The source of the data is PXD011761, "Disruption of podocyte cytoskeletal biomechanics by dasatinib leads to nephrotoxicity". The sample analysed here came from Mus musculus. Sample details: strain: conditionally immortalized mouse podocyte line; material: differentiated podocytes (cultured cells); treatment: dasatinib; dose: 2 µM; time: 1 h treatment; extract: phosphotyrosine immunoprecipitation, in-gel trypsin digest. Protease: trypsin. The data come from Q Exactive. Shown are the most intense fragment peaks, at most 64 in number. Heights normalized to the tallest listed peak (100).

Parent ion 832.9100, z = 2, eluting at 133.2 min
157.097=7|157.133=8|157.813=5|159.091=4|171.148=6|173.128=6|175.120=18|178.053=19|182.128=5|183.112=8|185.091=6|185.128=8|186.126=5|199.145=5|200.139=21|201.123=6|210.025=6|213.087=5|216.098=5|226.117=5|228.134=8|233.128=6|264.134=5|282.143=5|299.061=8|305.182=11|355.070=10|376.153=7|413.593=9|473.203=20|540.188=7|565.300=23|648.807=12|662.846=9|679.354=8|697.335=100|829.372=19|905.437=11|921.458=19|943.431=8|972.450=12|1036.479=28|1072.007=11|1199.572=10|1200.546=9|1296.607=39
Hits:
1. ALSPPYDIENPYSAK (99%)
Chemical formula: C76H113N17O25; Calculated mass: 1663.8094 Da; Matched intensity: 60%; Backbone bonds with an ion: 9 of 14; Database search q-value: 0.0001; Protein match: Netrin-4 (Ntn4, Q9JI33); Measured neutral mass: 1663.805 Da
Peak labels: 305.182 [y3] | 565.300 [y5] | 679.354 [y6] | 921.458 [y8] | 1036.479 [y9] | 1199.572 [y10] | 1296.607 [y11] | 648.807 [y11(2+)] | 697.335 [y12(2+)] | 185.128 [b2] | 200.139 [y2-18] | 201.123 [y2-17] | 157.133 [a2] | 157.097 [SP-28 internal] | 185.091 [SP internal] | 264.134 [SPP-18 internal] | 282.143 [SPP internal] | 376.153 [PYD internal] | 473.203 [PPYD internal]